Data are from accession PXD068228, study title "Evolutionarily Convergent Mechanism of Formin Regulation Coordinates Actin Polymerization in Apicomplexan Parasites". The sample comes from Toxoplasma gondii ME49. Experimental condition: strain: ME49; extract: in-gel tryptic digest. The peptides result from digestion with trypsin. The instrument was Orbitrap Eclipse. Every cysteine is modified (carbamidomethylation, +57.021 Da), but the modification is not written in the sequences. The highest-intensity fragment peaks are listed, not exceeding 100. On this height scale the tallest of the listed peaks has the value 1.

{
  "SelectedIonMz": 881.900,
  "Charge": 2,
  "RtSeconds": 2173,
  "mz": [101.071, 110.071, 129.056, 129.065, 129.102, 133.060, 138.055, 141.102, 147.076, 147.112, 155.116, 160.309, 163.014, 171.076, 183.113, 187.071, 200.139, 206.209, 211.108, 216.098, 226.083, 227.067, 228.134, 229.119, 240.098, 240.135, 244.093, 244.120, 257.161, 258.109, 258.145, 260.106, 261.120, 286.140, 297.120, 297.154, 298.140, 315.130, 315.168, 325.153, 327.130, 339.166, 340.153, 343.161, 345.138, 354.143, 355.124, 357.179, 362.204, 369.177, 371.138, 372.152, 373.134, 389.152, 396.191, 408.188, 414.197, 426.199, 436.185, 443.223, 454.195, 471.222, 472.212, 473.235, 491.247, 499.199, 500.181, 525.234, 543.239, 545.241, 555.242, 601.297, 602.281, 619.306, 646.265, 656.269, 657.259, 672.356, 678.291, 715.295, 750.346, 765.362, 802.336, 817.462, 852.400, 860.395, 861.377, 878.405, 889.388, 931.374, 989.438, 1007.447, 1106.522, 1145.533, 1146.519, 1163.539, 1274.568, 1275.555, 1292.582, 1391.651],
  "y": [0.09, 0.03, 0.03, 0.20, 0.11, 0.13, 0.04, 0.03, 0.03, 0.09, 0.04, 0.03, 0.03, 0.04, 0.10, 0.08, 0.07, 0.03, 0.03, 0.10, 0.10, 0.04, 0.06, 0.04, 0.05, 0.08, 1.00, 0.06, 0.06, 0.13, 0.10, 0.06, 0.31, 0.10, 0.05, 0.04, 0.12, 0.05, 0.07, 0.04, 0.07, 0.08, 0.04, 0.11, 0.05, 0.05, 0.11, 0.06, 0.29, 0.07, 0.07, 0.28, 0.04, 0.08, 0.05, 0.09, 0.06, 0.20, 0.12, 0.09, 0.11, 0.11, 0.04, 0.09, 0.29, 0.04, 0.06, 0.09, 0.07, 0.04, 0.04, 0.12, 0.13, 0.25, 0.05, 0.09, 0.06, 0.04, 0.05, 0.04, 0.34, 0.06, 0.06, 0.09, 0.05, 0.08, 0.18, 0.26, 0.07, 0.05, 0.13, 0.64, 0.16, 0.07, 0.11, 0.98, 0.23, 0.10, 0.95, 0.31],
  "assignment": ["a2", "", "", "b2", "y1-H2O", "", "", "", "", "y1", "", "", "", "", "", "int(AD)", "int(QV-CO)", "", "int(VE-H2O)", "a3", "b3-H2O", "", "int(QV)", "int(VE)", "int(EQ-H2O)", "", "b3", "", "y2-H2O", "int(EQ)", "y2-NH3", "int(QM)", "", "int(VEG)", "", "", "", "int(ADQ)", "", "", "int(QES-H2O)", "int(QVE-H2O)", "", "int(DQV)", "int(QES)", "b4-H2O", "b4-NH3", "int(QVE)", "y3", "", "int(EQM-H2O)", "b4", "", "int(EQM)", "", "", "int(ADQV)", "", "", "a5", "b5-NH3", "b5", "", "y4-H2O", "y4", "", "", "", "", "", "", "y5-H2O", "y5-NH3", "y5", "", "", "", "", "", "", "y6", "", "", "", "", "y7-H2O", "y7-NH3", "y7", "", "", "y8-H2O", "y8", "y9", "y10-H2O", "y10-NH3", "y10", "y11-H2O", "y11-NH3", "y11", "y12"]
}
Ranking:
- GADQVEGVEQMQESQK [99%]
Modified residues: none | Formula: C70H115N21O30S | Bond coverage: 13 of 15 | Protein's organism: Toxoplasma gondii | Measured neutral mass: 1761.785 Da | Order not shown by the fragments: G1-A2, S14-Q15